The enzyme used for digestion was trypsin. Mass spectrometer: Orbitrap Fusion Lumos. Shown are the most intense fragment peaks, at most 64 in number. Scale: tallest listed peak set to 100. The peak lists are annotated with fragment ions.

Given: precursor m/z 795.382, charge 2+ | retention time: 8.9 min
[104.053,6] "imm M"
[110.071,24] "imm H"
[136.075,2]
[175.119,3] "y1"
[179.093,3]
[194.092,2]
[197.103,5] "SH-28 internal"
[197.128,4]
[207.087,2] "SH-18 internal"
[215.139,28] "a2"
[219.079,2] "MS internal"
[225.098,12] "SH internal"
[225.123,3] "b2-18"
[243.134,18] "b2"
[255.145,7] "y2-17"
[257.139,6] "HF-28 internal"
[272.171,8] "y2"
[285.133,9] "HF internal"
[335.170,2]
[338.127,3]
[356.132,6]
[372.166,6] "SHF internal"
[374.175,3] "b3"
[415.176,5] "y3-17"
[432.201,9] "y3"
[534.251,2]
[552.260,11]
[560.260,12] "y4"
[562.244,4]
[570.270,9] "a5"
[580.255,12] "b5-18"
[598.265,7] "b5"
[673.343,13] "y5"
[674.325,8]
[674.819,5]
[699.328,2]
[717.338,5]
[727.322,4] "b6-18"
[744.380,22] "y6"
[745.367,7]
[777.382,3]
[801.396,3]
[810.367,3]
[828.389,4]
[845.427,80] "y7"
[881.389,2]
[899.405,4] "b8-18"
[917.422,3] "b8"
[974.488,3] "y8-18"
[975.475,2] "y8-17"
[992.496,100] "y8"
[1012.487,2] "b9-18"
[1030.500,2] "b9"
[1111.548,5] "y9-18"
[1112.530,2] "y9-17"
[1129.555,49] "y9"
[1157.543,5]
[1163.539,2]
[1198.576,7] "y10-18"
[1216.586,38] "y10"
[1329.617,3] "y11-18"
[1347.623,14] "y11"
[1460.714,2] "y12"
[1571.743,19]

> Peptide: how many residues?
Number of residues: 13.

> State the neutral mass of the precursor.
Applying (m/z − 1.00728) × 2 yields 1588.749 Da.

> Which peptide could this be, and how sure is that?
EIMSHFTALQC(cam)PR
Confidence: high

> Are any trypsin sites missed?
No, none.

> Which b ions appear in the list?
b2, b3, b5, b8 and b9.

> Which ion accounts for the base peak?
m/z 992.496 is labelled y8, which refers to the last 8 residues (FTALQCPR), charge 1+.

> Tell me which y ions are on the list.
y1, y2, y3, y4, y5, y6, y7, y8, y9, y10, y11 and y12.